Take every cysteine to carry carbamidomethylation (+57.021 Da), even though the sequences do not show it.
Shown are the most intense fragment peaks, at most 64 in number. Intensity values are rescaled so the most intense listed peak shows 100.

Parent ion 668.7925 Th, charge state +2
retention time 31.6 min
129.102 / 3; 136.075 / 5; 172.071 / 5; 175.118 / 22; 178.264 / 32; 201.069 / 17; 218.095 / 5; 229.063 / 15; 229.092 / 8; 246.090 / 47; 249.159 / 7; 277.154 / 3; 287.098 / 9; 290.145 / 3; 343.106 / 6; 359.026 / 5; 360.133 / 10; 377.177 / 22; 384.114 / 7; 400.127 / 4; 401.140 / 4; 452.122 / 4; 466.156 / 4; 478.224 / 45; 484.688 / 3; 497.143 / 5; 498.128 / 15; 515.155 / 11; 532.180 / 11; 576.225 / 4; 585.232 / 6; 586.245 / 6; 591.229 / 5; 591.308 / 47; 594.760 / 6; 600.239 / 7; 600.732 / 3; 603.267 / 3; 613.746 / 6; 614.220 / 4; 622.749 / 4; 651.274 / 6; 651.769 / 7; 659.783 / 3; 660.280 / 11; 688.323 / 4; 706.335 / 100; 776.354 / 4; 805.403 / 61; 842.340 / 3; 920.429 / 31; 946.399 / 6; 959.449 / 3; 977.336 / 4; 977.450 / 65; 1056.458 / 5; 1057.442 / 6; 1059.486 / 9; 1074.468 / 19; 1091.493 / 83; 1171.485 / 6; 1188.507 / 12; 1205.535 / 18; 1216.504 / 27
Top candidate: MNNGDVDLTSDR
Confidence: 0.99
Formula: C51H85N17O23S
Theoretical neutral mass: 1335.5725 Da
Intensity explained: 75%
Bonds covered: 11 of 11
Protein: Contactin-1 (CNTN1, A0A096MQ08)
Residues: 113-124
Neutral mass: 1335.570 Da
Order not fixed by the main ion series: none
Ion assignments: internal NG 172.07; y1 175.12; a2 218.10; b2-NH3 229.06; internal NN 229.09; b2 246.09; internal NGD 287.10; y2 290.15; b3-NH3 343.11; b3 360.13; y3 377.18; b4-NH3 400.13; internal NNGD 401.14; y4 478.22; b5-NH3 515.16; b5 532.18; y5 591.31; y11-NH3²⁺ 594.76; y11²⁺ 603.27; b6-NH3 614.22; precursor-H2O²⁺ 659.78; precursor-NH3²⁺ 660.28; y6-H2O 688.32; y6 706.34; y7 805.40; b8-NH3 842.34; y8 920.43; y9 977.45; y10-NH3 1074.47; y10 1091.49; y11-NH3 1188.51; y11 1205.54

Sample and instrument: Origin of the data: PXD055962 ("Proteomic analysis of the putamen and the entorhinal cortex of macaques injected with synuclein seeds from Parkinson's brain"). Recorded for this sample: organism: Papio (baboon). Cleavage enzyme: trypsin. The measurements used Orbitrap Fusion Lumos as the mass spectrometer and HCD for fragmentation.